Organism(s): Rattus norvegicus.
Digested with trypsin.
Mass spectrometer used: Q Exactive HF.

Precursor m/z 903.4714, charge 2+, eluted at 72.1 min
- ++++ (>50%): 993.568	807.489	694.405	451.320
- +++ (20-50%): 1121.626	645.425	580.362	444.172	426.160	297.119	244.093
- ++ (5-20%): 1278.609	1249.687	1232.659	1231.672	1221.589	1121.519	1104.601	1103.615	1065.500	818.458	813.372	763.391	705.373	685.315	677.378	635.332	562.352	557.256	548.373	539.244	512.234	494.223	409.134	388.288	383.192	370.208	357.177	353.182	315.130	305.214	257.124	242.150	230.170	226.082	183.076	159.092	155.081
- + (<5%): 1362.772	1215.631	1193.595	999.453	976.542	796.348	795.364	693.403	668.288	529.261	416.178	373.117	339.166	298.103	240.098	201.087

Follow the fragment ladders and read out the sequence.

The neutral mass calculated from the precursor m/z 903.4714 and charge 2+ is 1804.928 Da.

y series | from C-terminus | start H2O + H+ (19.018):
y1 451.320: +432.302 = K(+304.21)
y2 580.362: +129.042 = E
y3 694.405: +114.043 = N
y4 807.489: +113.084 = L/I
y5 993.568: +186.079 = W
y6 1121.626: +128.058 = Q
y7 1249.687: +128.061 = Q
y8 1362.772: +113.085 = L/I
From: last y ion; to: whole peptide (MH+); difference: 443.16 = a gap of unknown composition

Starting from a proton (1.007), the b series reads from the N-terminus:
b2 201.087: +200.080 = a gap, perhaps A + E
b3 315.130: +114.043 = N
b4 444.172: +129.042 = E
b5 557.256: +113.084 = L/I
b6 685.315: +128.059 = Q
b7 813.372: +128.057 = Q
b8 999.453: +186.081 = W

Partial sequence: [200.080 Da]NELQQWLNEK[TMTpro]. I and L are not distinguished.

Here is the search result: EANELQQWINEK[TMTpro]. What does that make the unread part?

200.080 = EA (calculated 200.080)
Calculated mass 1804.928 Da; observed 1804.928 Da.

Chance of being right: 99%
Fragment matches: imm. W (159.09) | b2-18 (183.08) | b2 (201.09) | int. NE-18 (226.08) | int. LQ (242.15) | int. NE (244.09) | int. QQ (257.12) | b3-18 (297.12) | b3-17 (298.10) | tag ion (305.21) | b3 (315.13) | int. NEL-18 (339.17) | int. NEL (357.18) | int. LQQ (370.21) | a4 (416.18) | b4-18 (426.16) | b4 (444.17) | y1 (451.32) | a5 (529.26) | b5-18 (539.24) | b5 (557.26) | y2-18 (562.35) | y2 (580.36) | b6-17 (668.29) | y3-17 (677.38) | b6 (685.32) | y3 (694.41) | b7-18 (795.36) | b7-17 (796.35) | y4 (807.49) | b7 (813.37) | y5-17 (976.54) | y5 (993.57) | b8 (999.45) | y6-18 (1103.62) | y6-17 (1104.60) | y6 (1121.63) | y7-18 (1231.67) | y7-17 (1232.66) | y7 (1249.69) | y8 (1362.77)